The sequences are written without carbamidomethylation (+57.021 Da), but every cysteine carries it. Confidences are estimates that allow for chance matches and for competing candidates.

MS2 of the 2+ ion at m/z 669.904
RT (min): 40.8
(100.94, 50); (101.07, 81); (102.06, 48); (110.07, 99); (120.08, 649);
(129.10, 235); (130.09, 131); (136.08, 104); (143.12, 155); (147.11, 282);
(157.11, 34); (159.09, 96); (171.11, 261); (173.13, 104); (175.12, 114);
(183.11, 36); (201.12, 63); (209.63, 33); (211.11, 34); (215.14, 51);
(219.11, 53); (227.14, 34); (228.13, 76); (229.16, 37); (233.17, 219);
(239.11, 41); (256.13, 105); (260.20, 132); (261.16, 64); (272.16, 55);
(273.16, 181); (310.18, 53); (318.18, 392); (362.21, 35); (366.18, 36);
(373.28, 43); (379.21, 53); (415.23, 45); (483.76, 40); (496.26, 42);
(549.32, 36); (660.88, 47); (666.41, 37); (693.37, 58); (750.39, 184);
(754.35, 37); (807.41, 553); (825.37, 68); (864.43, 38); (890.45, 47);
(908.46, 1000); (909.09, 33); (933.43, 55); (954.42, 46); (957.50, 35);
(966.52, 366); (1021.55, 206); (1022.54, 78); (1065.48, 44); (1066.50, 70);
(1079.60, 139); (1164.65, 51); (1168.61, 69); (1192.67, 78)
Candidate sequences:
- RPIWINADILK (strong, 90%)
Modifications: none
Molecular formula: C63H103N17O15
Theoretical neutral mass: 1337.7820 Da
Explained intensity: 20%
Bond coverage: 4 of 10
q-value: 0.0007
Protein: Protein FAM151A (FAM151A, Q8WW52)
Protein's organism: Homo sapiens
Precursor neutral mass: 1337.793 Da
Interpreted peaks: b8+ (966.52), y1+ (147.11), y1-H2O+ (129.10), b9+ (1079.60), y2+ (260.20), y1-NH3+ (130.09), b10+ (1192.67), parent-H2O++ (660.88), y3+ (373.28), b8++ (483.76), b5+ (666.41)

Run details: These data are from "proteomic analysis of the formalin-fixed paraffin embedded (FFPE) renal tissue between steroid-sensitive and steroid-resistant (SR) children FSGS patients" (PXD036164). Source organism: Homo sapiens. Experimental condition: material: kidney biopsy, formalin-fixed paraffin-embedded; clinical group: focal segmental glomerulosclerosis (children). The digest was prepared with trypsin. Instrument and fragmentation method: Q Exactive HF, HCD.